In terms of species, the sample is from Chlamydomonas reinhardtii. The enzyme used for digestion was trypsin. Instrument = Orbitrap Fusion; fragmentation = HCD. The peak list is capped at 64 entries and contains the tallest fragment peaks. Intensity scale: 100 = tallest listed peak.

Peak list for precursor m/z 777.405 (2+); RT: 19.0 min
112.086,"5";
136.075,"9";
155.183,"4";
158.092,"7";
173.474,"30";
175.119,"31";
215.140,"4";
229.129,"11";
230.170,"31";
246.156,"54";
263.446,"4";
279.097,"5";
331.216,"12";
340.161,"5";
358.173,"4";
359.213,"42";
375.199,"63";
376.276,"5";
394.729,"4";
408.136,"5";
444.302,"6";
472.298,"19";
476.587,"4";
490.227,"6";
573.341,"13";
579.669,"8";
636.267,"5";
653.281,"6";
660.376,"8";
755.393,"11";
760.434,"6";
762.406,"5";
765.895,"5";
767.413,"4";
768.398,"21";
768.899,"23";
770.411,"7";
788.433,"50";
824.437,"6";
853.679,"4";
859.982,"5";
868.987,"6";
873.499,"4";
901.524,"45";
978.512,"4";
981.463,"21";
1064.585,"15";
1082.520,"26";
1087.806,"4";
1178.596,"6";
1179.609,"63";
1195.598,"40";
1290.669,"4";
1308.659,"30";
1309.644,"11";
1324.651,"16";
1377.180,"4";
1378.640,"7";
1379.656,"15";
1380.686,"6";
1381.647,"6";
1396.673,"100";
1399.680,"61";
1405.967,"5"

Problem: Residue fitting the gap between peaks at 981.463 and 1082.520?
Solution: Gap: 101.057 | Match: threonine (T) | Residue mass: 101.048

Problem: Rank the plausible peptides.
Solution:
- (tmt)-ELTSQIYDEAR (confidence 0.99)

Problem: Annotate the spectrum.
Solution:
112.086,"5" imm. R-NH3;
136.075,"9" imm. Y;
155.183,"4" ?;
158.092,"7" y1-NH3;
173.474,"30" ?;
175.119,"31" y1;
215.140,"4" internal LT;
229.129,"11" y2-NH3;
230.170,"31" tag ion;
246.156,"54" y2;
263.446,"4" ?;
279.097,"5" internal YD;
331.216,"12" a1;
340.161,"5" ?;
358.173,"4" y3-NH3;
359.213,"42" b1;
375.199,"63" y3;
376.276,"5" ?;
394.729,"4" ?;
408.136,"5" ?;
444.302,"6" a2;
472.298,"19" b2;
476.587,"4" ?;
490.227,"6" y4;
573.341,"13" b3;
579.669,"8" ?;
636.267,"5" y5-NH3;
653.281,"6" ?;
660.376,"8" b4;
755.393,"11" ?;
760.434,"6" ?;
762.406,"5" ?;
765.895,"5" ?;
767.413,"4" ?;
768.398,"21" prec-H2O^2;
768.899,"23" prec-NH3^2;
770.411,"7" ?;
788.433,"50" b5;
824.437,"6" ?;
853.679,"4" ?;
859.982,"5" ?;
868.987,"6" ?;
873.499,"4" ?;
901.524,"45" b6;
978.512,"4" ?;
981.463,"21" y8;
1064.585,"15" b7;
1082.520,"26" y9;
1087.806,"4" ?;
1178.596,"6" ?;
1179.609,"63" b8;
1195.598,"40" y10;
1290.669,"4" ?;
1308.659,"30" b9;
1309.644,"11" ?;
1324.651,"16" ?;
1377.180,"4" ?;
1378.640,"7" ?;
1379.656,"15" ?;
1380.686,"6" ?;
1381.647,"6" ?;
1396.673,"100" ?;
1399.680,"61" ?;
1405.967,"5" ?